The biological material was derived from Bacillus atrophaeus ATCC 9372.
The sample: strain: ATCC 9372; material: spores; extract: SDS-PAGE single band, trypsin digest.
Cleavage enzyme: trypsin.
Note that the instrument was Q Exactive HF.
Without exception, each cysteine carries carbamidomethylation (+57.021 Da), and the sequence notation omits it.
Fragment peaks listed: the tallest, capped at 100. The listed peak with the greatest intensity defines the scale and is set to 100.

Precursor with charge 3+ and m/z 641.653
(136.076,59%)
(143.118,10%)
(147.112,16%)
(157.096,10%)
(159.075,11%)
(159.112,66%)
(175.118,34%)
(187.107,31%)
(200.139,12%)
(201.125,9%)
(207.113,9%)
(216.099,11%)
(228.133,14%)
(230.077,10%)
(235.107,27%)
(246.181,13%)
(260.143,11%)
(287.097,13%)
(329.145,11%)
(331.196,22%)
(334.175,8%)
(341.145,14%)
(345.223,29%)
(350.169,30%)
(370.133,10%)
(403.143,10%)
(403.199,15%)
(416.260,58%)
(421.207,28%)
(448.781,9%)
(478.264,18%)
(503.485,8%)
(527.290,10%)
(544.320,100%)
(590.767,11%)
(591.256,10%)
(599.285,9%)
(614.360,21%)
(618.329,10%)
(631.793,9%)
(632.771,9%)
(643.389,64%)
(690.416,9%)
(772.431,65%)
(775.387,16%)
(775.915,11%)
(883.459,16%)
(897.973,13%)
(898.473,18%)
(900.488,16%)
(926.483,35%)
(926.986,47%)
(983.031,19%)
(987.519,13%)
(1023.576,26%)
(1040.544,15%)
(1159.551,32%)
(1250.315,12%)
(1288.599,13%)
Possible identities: {"SVYALTEGDSQEVQAGLR": 0.99}
Chemical formula: C81H131N23O31
Monoisotopic mass: 1921.9381 Da
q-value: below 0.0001
Protein's organism: Bacillus atrophaeus
Observed mass: 1921.937 Da
Residues whose order the peaks leave open: S1-V2, L5-T6, E7-D9, G16-L17
Annotated peaks:
  136.08 imm Y
  159.11 a2
  175.12 y1
  187.11 b2
  200.14 VQ-CO internal
  207.11 YA-CO internal
  216.10 SQ internal
  228.13 VQ internal
  235.11 YA internal
  334.18 VYA internal
  345.22 y3
  350.17 b3
  403.14 TEGD internal
  403.20 b4-H2O
  416.26 y4
  421.21 b4
  527.29 y5-NH3
  544.32 y5
  643.39 y6
  772.43 y7
  883.46 y8-NH3
  900.49 y8
  987.52 y9
  1288.60 y12